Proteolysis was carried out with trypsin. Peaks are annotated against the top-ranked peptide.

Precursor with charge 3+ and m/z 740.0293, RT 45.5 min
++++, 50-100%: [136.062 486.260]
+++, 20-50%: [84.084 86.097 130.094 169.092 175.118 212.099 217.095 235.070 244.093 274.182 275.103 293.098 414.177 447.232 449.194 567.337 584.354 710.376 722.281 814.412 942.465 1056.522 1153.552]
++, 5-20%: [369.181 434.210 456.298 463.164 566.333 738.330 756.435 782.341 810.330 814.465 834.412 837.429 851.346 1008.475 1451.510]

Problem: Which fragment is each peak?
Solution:
- 86.097: immonium L/I
- 175.118: y1
- 275.103: b2-NH3
- 447.232: int SM[+15.9949]LV
- 456.298: y4
- 567.337: y5-NH3
- 584.354: y5
- 738.330: b6
- 814.412: y7
- 837.429: b7
- 942.465: y8
- 1056.522: y9
- 1153.552: y10

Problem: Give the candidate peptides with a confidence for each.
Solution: YQSM[+15.9949]LVVIDPNQDDQPALR (0.99)